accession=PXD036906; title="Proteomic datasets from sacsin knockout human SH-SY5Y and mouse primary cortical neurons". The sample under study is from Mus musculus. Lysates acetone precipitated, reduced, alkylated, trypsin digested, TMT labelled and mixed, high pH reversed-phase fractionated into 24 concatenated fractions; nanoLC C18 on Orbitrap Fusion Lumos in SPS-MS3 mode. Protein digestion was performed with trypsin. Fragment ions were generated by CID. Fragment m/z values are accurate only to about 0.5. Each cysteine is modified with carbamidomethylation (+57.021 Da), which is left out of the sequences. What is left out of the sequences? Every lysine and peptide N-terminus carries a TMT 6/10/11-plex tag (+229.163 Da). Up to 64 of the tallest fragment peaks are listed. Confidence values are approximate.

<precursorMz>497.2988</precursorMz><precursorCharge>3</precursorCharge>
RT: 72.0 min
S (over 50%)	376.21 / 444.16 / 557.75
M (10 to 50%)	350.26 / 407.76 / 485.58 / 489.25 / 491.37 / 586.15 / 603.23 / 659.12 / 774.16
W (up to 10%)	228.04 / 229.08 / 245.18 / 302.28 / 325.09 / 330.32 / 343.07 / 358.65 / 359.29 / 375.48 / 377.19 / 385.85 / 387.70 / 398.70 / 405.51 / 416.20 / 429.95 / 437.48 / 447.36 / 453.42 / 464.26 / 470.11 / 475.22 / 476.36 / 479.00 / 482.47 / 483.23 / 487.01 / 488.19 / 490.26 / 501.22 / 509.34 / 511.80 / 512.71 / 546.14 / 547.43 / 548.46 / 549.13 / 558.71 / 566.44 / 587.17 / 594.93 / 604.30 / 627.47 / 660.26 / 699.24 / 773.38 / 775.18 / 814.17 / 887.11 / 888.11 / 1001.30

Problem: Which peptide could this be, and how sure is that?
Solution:
1) MNALDLNLK: 99%

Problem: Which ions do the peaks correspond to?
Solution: y1 +K at 376.21; y2 +L at 489.25; y3 +N at 603.23; y4(2+) +L at 358.65; y5(2+) +D at 416.20; b2 +MN at 475.22; b3 +A at 546.14; b4 +L at 659.12; b4(2+) at 330.32; b5 +D at 774.16; b5(2+) at 387.70; b6(2+) +L at 444.16; b7 +N at 1001.30; b7(2+) at 501.22; b8(2+) +L at 557.75; y3-17 at 586.15; y4-17(2+) at 350.26; p-18(3+) at 491.37; y1 iso1 at 377.19; y2 iso1 at 490.26; y3-17 iso1 at 587.17; y3 iso1 at 604.30; b4 iso1 at 660.26; b5 iso1 at 775.18

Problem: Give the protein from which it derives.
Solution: Heme oxygenase 2 (Hmox2, O70252), residues 205 to 213.

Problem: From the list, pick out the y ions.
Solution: y1, y2, y3, y4 and y5.

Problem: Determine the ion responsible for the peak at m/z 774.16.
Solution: m/z 774.16 is assigned as b5, that is, the first 5 residues (MNALD), charge 1+.